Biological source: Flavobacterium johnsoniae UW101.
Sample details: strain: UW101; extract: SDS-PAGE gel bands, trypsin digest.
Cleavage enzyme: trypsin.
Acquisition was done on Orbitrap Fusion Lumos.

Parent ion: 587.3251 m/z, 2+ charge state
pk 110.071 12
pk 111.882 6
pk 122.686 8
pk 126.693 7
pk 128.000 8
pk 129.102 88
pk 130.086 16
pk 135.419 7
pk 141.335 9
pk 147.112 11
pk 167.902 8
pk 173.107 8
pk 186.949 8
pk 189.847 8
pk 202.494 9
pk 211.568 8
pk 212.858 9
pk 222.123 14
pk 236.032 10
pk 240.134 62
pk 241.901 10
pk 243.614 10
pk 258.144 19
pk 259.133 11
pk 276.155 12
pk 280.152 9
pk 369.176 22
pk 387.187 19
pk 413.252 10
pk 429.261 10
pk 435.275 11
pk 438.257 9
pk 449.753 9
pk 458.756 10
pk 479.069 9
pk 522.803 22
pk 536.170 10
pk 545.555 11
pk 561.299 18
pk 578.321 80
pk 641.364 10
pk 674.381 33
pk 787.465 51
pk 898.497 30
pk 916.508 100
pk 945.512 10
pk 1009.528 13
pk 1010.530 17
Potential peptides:
1) EKELIREEK: almost certain
Mods: none
Theoretical neutral mass: 1172.6401 Da
Precursor mass error: -3.8 ppm
Explained intensity: 68%
Protein match: Translocation and assembly module TamB C-terminal domain-containing protein (Fjoh_1899, A5FIP0)
Position in protein: 1660-1668
Protein's organism: Flavobacterium johnsoniae
Neutral mass: 1172.636 Da
Order not fixed by the main ion series: R6-E7
Marked peaks:
pk 110.071 12 unknown
pk 111.882 6 unknown
pk 122.686 8 unknown
pk 126.693 7 unknown
pk 128.000 8 unknown
pk 129.102 88 y1-H2O
pk 130.086 16 y1-NH3
pk 135.419 7 unknown
pk 141.335 9 unknown
pk 147.112 11 y1
pk 167.902 8 unknown
pk 173.107 8 unknown
pk 186.949 8 unknown
pk 189.847 8 unknown
pk 202.494 9 unknown
pk 211.568 8 unknown
pk 212.858 9 unknown
pk 222.123 14 unknown
pk 236.032 10 unknown
pk 240.134 62 b2-H2O
pk 241.901 10 unknown
pk 243.614 10 unknown
pk 258.144 19 b2
pk 259.133 11 unknown
pk 276.155 12 y2
pk 280.152 9 unknown
pk 369.176 22 b3-H2O
pk 387.187 19 b3
pk 413.252 10 unknown
pk 429.261 10 unknown
pk 435.275 11 unknown
pk 438.257 9 unknown
pk 449.753 9 b7^2
pk 458.756 10 y7^2
pk 479.069 9 unknown
pk 522.803 22 y8^2
pk 536.170 10 unknown
pk 545.555 11 unknown
pk 561.299 18 y4
pk 578.321 80 precursor-H2O^2
pk 641.364 10 unknown
pk 674.381 33 y5
pk 787.465 51 y6
pk 898.497 30 b7
pk 916.508 100 y7
pk 945.512 10 unknown
pk 1009.528 13 b8-H2O
pk 1010.530 17 unknown